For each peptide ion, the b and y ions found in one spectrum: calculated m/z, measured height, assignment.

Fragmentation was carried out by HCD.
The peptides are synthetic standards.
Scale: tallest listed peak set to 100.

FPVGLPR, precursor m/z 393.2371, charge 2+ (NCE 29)
175.119,2.5 [y(1)] 245.128,14.6 [b(2)]
271.176,1.0 [y(5)^2] 272.172,8.4 [y(2)]
319.703,85.4 [y(6)^2] 344.197,2.0 [b(3)]
385.256,3.2 [y(3)] 401.218,1.0 [b(4)]
442.277,100.0 [y(4)] 541.346,87.4 [y(5)]
638.398,30.0 [y(6)]

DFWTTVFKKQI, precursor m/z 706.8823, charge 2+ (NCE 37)
132.102,10.2 [y(1)] 260.160,25.0 [y(2)]
263.103,69.0 [b(2)] 332.213,1.9 [y(5)^2]
381.747,2.3 [y(6)^2] 388.255,100.0 [y(3)]
432.271,6.6 [y(7)^2] 449.182,55.4 [b(3)]
482.795,16.1 [y(8)^2] 516.350,62.3 [y(4)]
550.230,15.9 [b(4)] 575.835,19.2 [y(9)^2]
641.335,3.9 [b(10)^2] 663.419,70.0 [y(5)]
762.487,28.1 [y(6)] 863.535,45.9 [y(7)]
964.583,54.6 [y(8)] 1150.662,9.1 [y(9)]
1153.604,6.5 [b(9)]

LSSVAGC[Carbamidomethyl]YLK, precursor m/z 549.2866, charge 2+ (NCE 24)
147.113,31.8 [y(1)] 201.123,38.5 [b(2)]
260.197,3.2 [y(2)] 288.155,5.7 [b(3)]
356.178,2.9 [y(6)^2] 387.224,4.8 [b(4)]
423.260,2.4 [y(3)] 449.229,5.7 [y(8)^2]
458.261,4.8 [b(5)] 492.745,2.6 [y(9)^2]
583.291,2.5 [y(4)] 640.312,53.3 [y(5)]
711.349,100.0 [y(6)] 810.418,22.2 [y(7)]
897.450,81.5 [y(8)] 951.460,1.1 [b(9)]
984.482,36.5 [y(9)]

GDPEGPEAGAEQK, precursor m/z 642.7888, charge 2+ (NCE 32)
147.113,3.1 [y(1)] 173.056,1.9 [b(2)]
270.108,3.2 [b(3)] 275.171,4.0 [y(2)]
399.151,4.5 [b(4)] 404.214,3.0 [y(3)]
415.206,2.8 [y(8)^2] 443.717,1.6 [y(9)^2]
456.173,10.3 [b(5)] 475.251,1.8 [y(4)]
508.238,1.1 [y(10)^2] 532.273,11.0 [y(5)]
556.765,100.0 [y(11)^2] 603.310,9.7 [y(6)]
614.278,1.3 [y(12)^2] 682.268,1.0 [b(7)]
732.352,2.0 [y(7)] 753.305,1.7 [b(8)]
810.326,0.4 [b(9)] 829.405,25.4 [y(8)]
886.427,55.1 [y(9)] 1010.406,0.4 [b(11)]
1015.469,12.9 [y(10)] 1112.522,4.9 [y(11)]

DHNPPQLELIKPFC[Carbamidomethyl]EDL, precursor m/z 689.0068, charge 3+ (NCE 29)
132.102,100.0 [y(1)] 247.129,80.3 [y(2)]
253.093,80.0 [b(2)] 281.124,5.9 [b(5)^2]
345.154,49.0 [b(6)^2] 367.136,84.0 [b(3)]
401.696,44.1 [b(7)^2] 464.189,24.9 [b(4)]
466.217,67.2 [b(8)^2] 522.759,25.8 [b(9)^2]
536.202,8.4 [y(4)] 561.242,15.4 [b(5)]
780.323,66.6 [y(6)] 802.384,38.5 [b(7)]
845.424,9.8 [b(14)^2] 908.418,50.3 [y(7)]
909.946,22.7 [b(15)^2] 931.427,80.6 [b(8)]
967.459,56.8 [b(16)^2] 1021.502,42.1 [y(8)]
1044.511,39.8 [b(9)] 1134.586,28.4 [y(9)]
1157.595,42.7 [b(10)] 1263.629,11.1 [y(10)]

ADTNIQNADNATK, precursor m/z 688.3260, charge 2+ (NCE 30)
147.113,20.6 [y(1)] 187.071,26.9 [b(2)]
248.160,13.8 [y(2)] 288.119,13.8 [b(3)]
319.198,9.3 [y(3)] 402.162,22.0 [b(4)]
433.241,7.8 [y(4)] 515.246,36.1 [b(5)]
548.267,19.7 [y(5)] 619.305,28.7 [y(6)]
733.348,70.1 [y(7)] 861.406,100.0 [y(8)]
974.490,40.6 [y(9)]

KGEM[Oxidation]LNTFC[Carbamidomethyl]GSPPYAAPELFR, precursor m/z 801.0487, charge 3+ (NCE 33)
175.119,5.2 [y(1)] 186.124,0.4 [b(2)]
315.166,0.8 [b(3)] 322.187,1.4 [y(2)]
331.187,3.3 [y(5)^2] 345.168,0.4 [b(6)^2]
366.706,0.3 [y(6)^2] 395.692,3.5 [b(7)^2]
435.271,4.6 [y(3)] 462.202,1.1 [b(4)]
469.226,1.1 [b(8)^2] 483.756,0.4 [y(8)^2]
532.282,17.6 [y(9)^2] 549.241,0.9 [b(9)^2]
564.314,1.0 [y(4)] 575.286,2.8 [b(5)]
580.809,100.0 [y(10)^2] 621.268,0.9 [b(11)^2]
661.367,26.2 [y(5)] 669.794,0.4 [b(12)^2]
689.329,3.7 [b(6)] 732.404,15.5 [y(6)]
790.376,8.6 [b(7)] 803.441,20.7 [y(7)]
937.445,9.4 [b(8)] 966.504,13.2 [y(8)]
1063.557,38.0 [y(9)] 1097.475,2.2 [b(9)]
1154.497,1.5 [b(10)] 1160.610,18.8 [y(10)]
1241.529,10.2 [b(11)] 1247.642,1.0 [y(11)]
1304.663,2.5 [y(12)] 1464.694,0.8 [y(13)]

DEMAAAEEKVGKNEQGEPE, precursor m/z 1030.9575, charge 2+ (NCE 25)
148.060,1.3 [y(1)] 245.077,8.8 [b(2)]
245.113,53.2 [y(2)] 374.156,1.1 [y(3)]
376.117,12.3 [b(3)] 431.177,1.6 [y(4)]
447.154,14.2 [b(4)] 518.192,13.5 [b(5)]
559.236,3.8 [y(5)] 589.229,4.7 [b(6)]
688.278,2.0 [y(6)] 718.271,7.4 [b(7)]
736.847,1.1 [y(13)^2] 751.843,0.8 [b(14)^2]
772.365,4.2 [y(14)^2] 802.321,2.4 [y(7)]
807.884,5.0 [y(15)^2] 815.872,7.6 [b(15)^2]
843.402,5.8 [y(16)^2] 844.383,1.9 [b(16)^2]
847.314,6.5 [b(8)] 908.905,100.0 [b(17)^2]
908.923,100.0 [y(17)^2] 930.416,2.4 [y(8)]
957.431,7.0 [b(18)^2] 973.444,7.6 [y(18)^2]
975.409,2.5 [b(9)] 987.438,14.1 [y(9)]
1074.477,15.9 [b(10)] 1086.506,6.8 [y(10)]
1131.499,3.2 [b(11)] 1214.601,3.0 [y(11)]
1259.594,2.9 [b(12)] 1343.644,3.3 [y(12)]
1472.686,2.3 [y(13)] 1502.679,1.1 [b(14)]
1543.724,1.0 [y(14)]

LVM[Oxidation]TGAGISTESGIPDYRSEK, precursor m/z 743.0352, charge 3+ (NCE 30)
147.113,17.4 [y(1)] 213.160,26.4 [b(2)]
360.195,17.9 [b(3)] 447.719,34.3 [y(7)^2]
519.289,7.7 [y(4)] 646.323,8.6 [b(7)]
682.352,35.5 [y(5)] 734.849,33.9 [y(13)^2]
759.407,9.1 [b(8)] 797.379,7.8 [y(6)]
819.902,23.8 [y(15)^2] 855.421,13.5 [y(16)^2]
883.931,20.1 [y(17)^2] 894.432,100.0 [y(7)]
934.455,36.0 [y(18)^2] 976.475,10.0 [b(19)^2]
1007.973,22.6 [y(19)^2] 1064.537,8.6 [y(9)]
1151.569,14.6 [y(10)] 1468.691,15.0 [y(13)]

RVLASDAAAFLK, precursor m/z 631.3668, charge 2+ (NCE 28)
147.113,53.3 [y(1)] 260.197,40.8 [y(2)]
357.201,6.5 [b(7)^2] 392.719,15.8 [b(8)^2]
407.265,14.6 [y(3)] 428.238,23.8 [b(9)^2]
478.302,8.6 [y(4)] 501.772,5.6 [b(10)^2]
549.340,3.6 [y(5)] 620.377,22.4 [y(6)]
642.357,28.4 [b(6)] 713.394,12.1 [b(7)]
784.431,30.1 [b(8)] 855.468,100.0 [b(9)]
1002.537,94.9 [b(10)] 1115.621,51.4 [b(11)]

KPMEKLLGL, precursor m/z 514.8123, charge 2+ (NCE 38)
132.102,49.1 [y(1)] 189.123,65.4 [y(2)]
226.155,21.2 [b(2)] 302.207,10.3 [y(3)]
357.195,10.1 [b(3)] 364.212,9.9 [b(6)^2]
415.292,3.8 [y(4)] 420.754,7.2 [b(7)^2]
449.265,4.5 [b(8)^2] 450.765,34.7 [y(8)^2]
486.238,100.0 [b(4)] 543.386,22.8 [y(5)]
614.333,27.2 [b(5)] 672.429,23.4 [y(6)]
727.417,33.4 [b(6)] 803.470,24.5 [y(7)]
840.501,9.6 [b(7)] 897.523,3.4 [b(8)]
900.522,30.2 [y(8)]

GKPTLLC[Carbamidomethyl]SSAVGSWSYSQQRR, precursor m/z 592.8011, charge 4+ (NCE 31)
175.119,6.8 [y(1)] 186.124,15.9 [b(2)]
305.700,2.2 [b(6)^2] 384.224,1.6 [b(4)]
385.715,1.8 [b(7)^2] 419.220,2.1 [y(6)^2]
462.736,6.7 [y(7)^2] 497.308,9.3 [b(5)]
555.776,8.2 [y(8)^2] 586.311,5.3 [b(12)^2]
586.937,3.9 [y(15)^3] 599.292,15.0 [y(9)^2]
610.392,9.1 [b(6)] 627.802,100.0 [y(10)^2]
677.337,56.1 [y(11)^2] 712.855,38.8 [y(12)^2]
728.360,4.9 [y(19)^3] 756.371,24.2 [y(13)^2]
770.423,2.8 [b(7)] 799.887,32.8 [y(14)^2]
857.455,2.4 [b(8)] 879.902,14.6 [y(15)^2]
936.445,3.2 [y(16)^2] 944.487,2.6 [b(9)]
992.987,2.2 [y(17)^2] 1015.524,6.8 [b(10)]

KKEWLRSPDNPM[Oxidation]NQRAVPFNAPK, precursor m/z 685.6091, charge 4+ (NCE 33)
129.102,70.6 [b(2)^2] 147.113,16.7 [y(1)]
244.166,100.0 [y(2)] 257.197,8.5 [b(2)]
315.203,13.2 [y(3)] 337.187,1.3 [y(6)^2]
386.240,2.7 [b(3)] 421.256,1.2 [b(6)^2]
429.246,3.0 [y(4)] 464.772,0.7 [b(7)^2]
495.926,1.5 [y(13)^3] 500.290,0.4 [y(9)^2]
513.298,0.6 [b(8)^2] 570.812,6.3 [b(9)^2]
572.319,1.0 [b(4)] 576.314,1.0 [y(5)]
604.633,0.6 [y(16)^3] 621.341,1.1 [y(11)^2]
627.833,5.9 [b(10)^2] 632.988,0.6 [b(15)^3]
656.667,2.7 [b(16)^3] 673.367,11.0 [y(6)]
685.403,7.8 [b(5)] 689.690,10.5 [b(17)^3]
722.041,2.3 [b(18)^3] 723.372,2.5 [y(19)^3]
743.385,3.6 [y(13)^2] 771.064,2.6 [b(19)^3]
772.435,1.8 [y(7)] 785.399,5.5 [y(20)^3]
800.407,4.0 [y(14)^2] 806.899,1.2 [b(13)^2]
809.078,5.0 [b(20)^3] 828.413,16.1 [y(21)^3]
832.757,1.2 [b(21)^3] 843.472,1.5 [y(8)]
871.111,12.2 [y(22)^3] 906.446,4.0 [y(16)^2]
949.963,1.7 [y(17)^2] 984.497,1.3 [b(16)^2]
1028.013,1.2 [y(18)^2] 1034.031,4.6 [b(17)^2]
1140.616,1.7 [b(9)] 1156.092,1.9 [b(19)^2]